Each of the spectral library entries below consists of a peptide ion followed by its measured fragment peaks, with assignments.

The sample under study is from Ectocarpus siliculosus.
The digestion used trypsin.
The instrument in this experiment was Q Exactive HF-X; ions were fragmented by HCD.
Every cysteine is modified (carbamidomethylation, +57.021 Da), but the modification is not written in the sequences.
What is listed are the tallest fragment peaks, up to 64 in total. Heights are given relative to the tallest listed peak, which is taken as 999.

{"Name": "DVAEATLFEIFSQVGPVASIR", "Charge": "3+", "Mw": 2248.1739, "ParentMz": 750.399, "masses": [169.133, 173.092, 175.119, 187.108, 201.087, 215.103, 215.137, 216.098, 216.178, 233.165, 235.106, 254.149, 261.158, 268.166, 270.180, 272.124, 277.118, 286.140, 288.202, 298.177, 321.700, 355.157, 363.166, 375.235, 381.213, 390.202, 399.229, 415.179, 446.272, 452.250, 486.210, 491.252, 544.279, 545.353, 562.287, 569.255, 587.265, 642.393, 682.333, 685.323, 699.414, 762.358, 798.483, 816.367, 829.399, 847.421, 875.453, 909.512, 917.419, 926.540, 958.447, 976.463, 996.552, 1013.572, 1030.501, 1071.536, 1089.546, 1101.532, 1143.612, 1160.641, 1202.592, 1273.721, 1402.766, 1549.839], "heights": [25, 28, 79, 383, 103, 247, 35, 73, 23, 28, 24, 26, 33, 28, 23, 62, 69, 116, 23, 32, 60, 32, 33, 52, 70, 71, 35, 69, 101, 64, 39, 23, 30, 27, 31, 65, 54, 311, 89, 32, 999, 29, 331, 44, 25, 46, 29, 27, 97, 110, 41, 90, 33, 201, 58, 26, 34, 34, 24, 150, 47, 38, 31, 28], "ann": ["", "int. AT", "y1", "a2", "int. AE", "b2", "int. TL", "int. SQ", "", "int. LF-CO", "int. FS", "int. VGP", "int. LF", "int. PVA", "", "int. AEA", "int. FE", "b3", "y2", "", "y6^2+", "", "int. FSQ", "y3", "", "int. LFE", "", "b4", "y4", "", "", "int. TLFE", "", "", "", "b6-H2O", "b6", "y6", "b7-H2O", "", "y7", "", "y8", "", "", "b8", "", "y9-NH3", "", "y9", "b9-H2O", "b9", "y10-NH3", "y10", "", "b10-H2O", "b10", "", "y11-NH3", "y11", "", "y12", "y13", "y14"]}
Match confidence: 0.99

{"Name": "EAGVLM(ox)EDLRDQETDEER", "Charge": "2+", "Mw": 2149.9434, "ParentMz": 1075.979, "masses": [175.119, 204.087, 304.161, 433.204, 645.799, 649.277, 688.273, 703.313, 861.364, 905.401, 906.387, 979.461, 1000.959, 1008.944, 1011.455, 1014.977, 1021.417, 1022.446, 1034.974, 1043.468, 1043.979, 1044.171, 1058.468, 1066.974, 1068.946, 1181.581, 1245.583, 1290.590, 1547.750, 1654.758, 1718.747, 1783.805, 1847.797, 1912.831], "heights": [50, 12, 58, 95, 99, 25, 13, 17, 13, 52, 64, 20, 37, 11, 22, 11, 19, 11, 113, 11, 999, 18, 28, 212, 15, 15, 33, 31, 11, 24, 33, 10, 13, 13], "ann": ["y1", "", "y2", "y3", "y10^2+", "y5", "", "y11^2+", "b8", "", "y7", "y17-CH4SO^2+", "", "", "y17^2+", "", "", "", "", "", "parent-CH4SO^2+", "", "", "parent-H2O^2+", "", "b11-CH4SO", "b11", "y10", "", "b15-CH4SO", "b15", "b16-CH4SO", "b16", "b17-CH4SO"]}
Match confidence: 0.99

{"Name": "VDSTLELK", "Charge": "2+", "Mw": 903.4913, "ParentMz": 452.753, "masses": [70.066, 72.081, 74.061, 83.061, 84.045, 84.082, 86.097, 88.040, 101.071, 102.055, 110.072, 112.087, 120.081, 129.103, 130.087, 136.076, 143.118, 147.113, 158.092, 159.076, 159.113, 169.097, 170.092, 171.077, 171.149, 173.129, 175.119, 187.108, 197.129, 198.087, 199.181, 201.123, 215.103, 216.177, 229.118, 243.133, 248.161, 260.197, 284.158, 286.103, 308.188, 322.188, 364.730, 371.228, 389.242, 422.243, 431.214, 435.200, 441.240, 447.241, 447.573, 457.763, 502.327, 513.277, 522.284, 528.227, 546.241, 571.817, 598.344, 603.368, 612.258, 615.341, 690.402, 805.431], "heights": [77, 999, 33, 27, 83, 54, 362, 28, 60, 59, 38, 37, 121, 164, 60, 141, 94, 135, 34, 31, 73, 156, 46, 42, 48, 38, 151, 276, 27, 73, 29, 49, 220, 27, 41, 45, 53, 150, 39, 27, 33, 26, 320, 32, 45, 84, 58, 38, 32, 203, 65, 226, 49, 143, 300, 27, 29, 121, 29, 38, 40, 65, 192, 112], "ann": ["", "immonium V", "immonium T", "", "immonium E-H2O", "immonium K-NH3", "immonium L/I", "immonium D", "", "immonium E", "", "", "", "y1-H2O", "y1-NH3", "", "", "y1", "", "", "", "", "", "", "", "", "", "a2", "", "", "", "", "b2", "", "", "int. LE", "", "y2", "", "", "", "", "", "y3-H2O", "y3", "", "int. STLE", "", "", "", "", "", "y4", "", "", "", "", "", "", "y5", "", "", "y6", "y7"]}
Match confidence: 0.99

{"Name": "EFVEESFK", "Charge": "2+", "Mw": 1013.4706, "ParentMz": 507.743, "masses": [72.081, 84.045, 84.081, 86.097, 102.055, 110.072, 120.081, 123.117, 129.103, 130.087, 136.076, 141.102, 143.118, 147.113, 157.134, 159.113, 169.097, 171.113, 175.119, 185.165, 187.108, 195.088, 200.139, 201.124, 202.107, 213.160, 219.150, 229.117, 231.113, 237.123, 245.150, 249.124, 262.140, 277.118, 284.186, 284.684, 285.185, 294.182, 319.165, 334.728, 381.213, 384.735, 385.236, 406.754, 407.256, 431.269, 480.257, 485.287, 492.245, 510.255, 515.274, 616.319, 621.289, 639.299, 659.382, 667.357, 686.389, 731.339, 732.432, 738.370, 787.440, 802.385, 804.455, 822.444], "heights": [821, 78, 166, 999, 105, 204, 381, 243, 291, 129, 298, 58, 132, 214, 56, 715, 64, 148, 343, 725, 119, 71, 104, 88, 363, 236, 78, 80, 259, 217, 64, 240, 82, 76, 106, 132, 164, 92, 65, 55, 134, 66, 152, 75, 185, 57, 81, 67, 67, 137, 132, 248, 111, 277, 67, 122, 68, 94, 98, 146, 69, 392, 60, 68], "ann": ["immonium V", "immonium E-H2O", "immonium K-NH3", "", "a1", "", "immonium F", "", "y1-H2O", "y1-NH3", "", "", "", "y1", "", "", "", "", "", "", "", "", "", "", "", "", "", "", "", "", "", "a2", "", "b2", "", "", "", "y2", "", "", "y3", "", "", "", "", "", "", "", "y4-H2O", "y4", "", "", "y5-H2O", "y5", "", "", "", "", "", "y6", "", "", "", ""]}
Match confidence: 0.99

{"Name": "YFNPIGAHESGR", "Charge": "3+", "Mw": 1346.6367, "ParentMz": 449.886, "masses": [101.071, 102.055, 110.072, 120.081, 129.102, 130.087, 136.076, 141.102, 143.118, 147.113, 157.134, 159.077, 159.092, 171.113, 173.129, 175.119, 183.149, 185.128, 185.165, 201.123, 202.107, 204.134, 207.112, 211.144, 215.269, 218.152, 232.140, 244.166, 248.161, 249.160, 278.154, 283.144, 284.720, 311.142, 329.698, 331.233, 357.169, 361.027, 363.024, 370.155, 413.708, 416.216, 441.775, 458.298, 462.238, 472.768, 485.279, 490.302, 508.286, 585.277, 587.349, 617.797, 621.340, 658.387, 686.388, 713.331, 714.326, 714.425, 716.396, 727.354, 728.348, 786.449, 798.391, 826.424], "heights": [63, 102, 158, 628, 422, 220, 999, 65, 287, 273, 240, 50, 168, 261, 113, 260, 133, 126, 57, 88, 62, 52, 75, 53, 60, 56, 75, 91, 69, 79, 66, 331, 51, 57, 113, 51, 92, 97, 172, 110, 58, 52, 99, 76, 204, 95, 54, 68, 144, 72, 52, 50, 89, 86, 59, 249, 55, 54, 87, 151, 75, 68, 143, 55], "ann": ["", "immonium E", "immonium H", "immonium F", "", "", "immonium Y", "", "", "", "", "", "", "", "", "y1", "", "", "", "", "", "", "", "", "", "", "y2", "", "", "", "", "a2", "", "b2", "", "", "y7^2+", "", "", "", "y8^2+", "", "", "", "y9^2+", "", "", "", "", "y5", "", "", "", "", "", "y7", "", "", "", "", "", "", "", "y8"]}
Match confidence: 0.99